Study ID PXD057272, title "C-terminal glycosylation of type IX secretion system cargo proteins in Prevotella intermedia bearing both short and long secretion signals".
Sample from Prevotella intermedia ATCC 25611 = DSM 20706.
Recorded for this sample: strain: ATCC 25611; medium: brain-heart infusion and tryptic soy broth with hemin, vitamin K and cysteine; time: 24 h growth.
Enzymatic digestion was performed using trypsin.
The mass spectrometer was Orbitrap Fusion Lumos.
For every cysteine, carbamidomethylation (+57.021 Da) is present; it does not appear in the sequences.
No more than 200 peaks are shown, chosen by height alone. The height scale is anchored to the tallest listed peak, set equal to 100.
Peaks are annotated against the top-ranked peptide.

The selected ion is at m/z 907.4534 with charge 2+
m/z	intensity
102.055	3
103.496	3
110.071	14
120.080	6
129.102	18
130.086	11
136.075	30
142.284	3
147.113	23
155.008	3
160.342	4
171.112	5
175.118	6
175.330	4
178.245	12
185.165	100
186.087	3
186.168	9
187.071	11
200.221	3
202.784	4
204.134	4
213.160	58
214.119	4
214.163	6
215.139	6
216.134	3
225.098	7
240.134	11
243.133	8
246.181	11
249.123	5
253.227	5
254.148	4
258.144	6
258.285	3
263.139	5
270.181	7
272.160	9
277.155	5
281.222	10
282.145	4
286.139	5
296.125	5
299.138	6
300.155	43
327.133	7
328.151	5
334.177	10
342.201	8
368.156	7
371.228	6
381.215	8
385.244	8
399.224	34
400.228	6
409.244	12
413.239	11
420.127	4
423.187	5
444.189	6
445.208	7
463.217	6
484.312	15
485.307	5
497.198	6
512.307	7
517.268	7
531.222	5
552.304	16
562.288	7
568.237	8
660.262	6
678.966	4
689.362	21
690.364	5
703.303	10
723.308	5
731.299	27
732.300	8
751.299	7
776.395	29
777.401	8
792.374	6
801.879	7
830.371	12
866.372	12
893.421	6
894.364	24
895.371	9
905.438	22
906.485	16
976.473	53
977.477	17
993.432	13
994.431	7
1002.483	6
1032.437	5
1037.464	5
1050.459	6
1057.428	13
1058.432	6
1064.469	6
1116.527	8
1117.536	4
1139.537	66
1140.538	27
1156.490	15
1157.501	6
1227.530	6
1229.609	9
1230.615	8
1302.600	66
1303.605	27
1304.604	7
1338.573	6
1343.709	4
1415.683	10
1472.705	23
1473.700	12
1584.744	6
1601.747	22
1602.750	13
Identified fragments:
- y1, 147.11
- y2, 246.18
- y3, 409.24
- y4, 552.30
- y5, 689.36
- y6, 776.40
- y7, 905.44
- y8, 976.47
- y9, 1139.54
- y10, 1302.60
- y11, 1415.68
- y12, 1472.71
- y13, 1601.75
- b2, 213.16
- b3, 342.20
- b4, 399.22
- b5, 512.31
- y1-H2O, 129.10
- y1-NH3, 130.09
- y13-H2O 2+, 792.37
- b4-H2O, 381.22
- a2, 185.17
- a4, 371.23
- a5, 484.31
- internal GL, 171.11
- internal EG, 187.07
- internal IE-CO, 215.14
- internal SH, 225.10
- internal IE, 243.13
- internal YV, 263.14
- internal LY, 277.16
- internal IEG-H2O, 282.15
- internal YY-CO, 299.14
- internal IEG, 300.16
- internal YY, 327.13
- internal GLY, 334.18
- internal SHE[Methyl], 368.16
- internal IEGL, 413.24
- internal HE[Methyl]Y, 444.19
- internal EGLY, 463.22
- internal ESHE[Methyl], 497.20
- internal SHE[Methyl]Y, 531.22
- immonium E, 102.06
- immonium H, 110.07
- immonium Y, 136.08
- a2 iso1, 186.17
- b2 iso1, 214.16
- b4 iso1, 400.23
- y5 iso1, 690.36
- y6 iso1, 777.40
- y8 iso1, 977.48
- y9 iso1, 1140.54
- y10 iso1, 1303.61
- y10 iso2, 1304.60
- y12 iso1, 1473.70
- y13 iso1, 1602.75
Proposed sequence: VIEGLYYAESHE[Methyl]YVK, high, 90%
PTMs: methylation on E12
Theoretical neutral mass: 1812.8934 Da
Precursor error: -0.6 ppm
Matched intensity: 67%
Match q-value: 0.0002
From protein: Glycine cleavage system H protein (gcvH, A0A0H5B6Z5)
Organism: Prevotella intermedia
Order taken from the database: V1-I2